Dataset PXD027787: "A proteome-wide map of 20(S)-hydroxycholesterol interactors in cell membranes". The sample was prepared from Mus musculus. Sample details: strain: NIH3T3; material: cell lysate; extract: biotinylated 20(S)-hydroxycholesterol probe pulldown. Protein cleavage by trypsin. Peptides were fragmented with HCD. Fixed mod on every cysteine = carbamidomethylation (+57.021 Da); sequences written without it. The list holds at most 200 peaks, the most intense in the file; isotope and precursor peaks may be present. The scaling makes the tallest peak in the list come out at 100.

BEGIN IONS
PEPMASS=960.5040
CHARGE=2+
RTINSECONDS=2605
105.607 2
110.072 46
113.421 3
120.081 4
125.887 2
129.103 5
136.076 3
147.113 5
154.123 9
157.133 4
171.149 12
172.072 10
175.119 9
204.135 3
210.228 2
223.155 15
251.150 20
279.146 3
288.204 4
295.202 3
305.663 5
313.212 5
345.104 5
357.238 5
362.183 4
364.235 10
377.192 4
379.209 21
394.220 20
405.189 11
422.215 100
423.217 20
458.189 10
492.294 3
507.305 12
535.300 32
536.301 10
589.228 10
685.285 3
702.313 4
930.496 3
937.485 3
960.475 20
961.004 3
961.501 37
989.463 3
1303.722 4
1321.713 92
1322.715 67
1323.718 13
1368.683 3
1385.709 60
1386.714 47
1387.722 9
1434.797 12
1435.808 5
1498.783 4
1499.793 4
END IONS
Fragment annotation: 175.119 -> y1 +R | 288.204 -> y2 +L | 1385.709 -> y12 | 1498.783 -> y13 +I | 172.072 -> b1 +[+43.0058]-Q | 422.215 -> b3 +LH | 535.300 -> b4 +I | 1321.713 -> y12-CH4SO | 1368.683 -> y12-NH3 | 1434.797 -> y13-CH4SO | 405.189 -> b3-NH3 | 394.220 -> a3 | 507.305 -> a4 | 223.155 -> int LH-CO | 251.150 -> int LH | 364.235 -> int LHI | 589.228 -> int PTM[+15.9949]EN | 110.072 -> immonium H | 423.217 -> b3 13C | 536.301 -> b4 13C | 1322.715 -> y12-CH4SO 13C | 1323.718 -> y12-CH4SO 13C2 | 1386.714 -> y12 13C | 1387.722 -> y12 13C2 | 1435.808 -> y13-CH4SO 13C | 1499.793 -> y13 13C
Candidate peptides:
- [+43.0058]-QLHIPTM[+15.9949]ENGPELILR (tentative, 40%)
Neutral mass: 1918.993 Da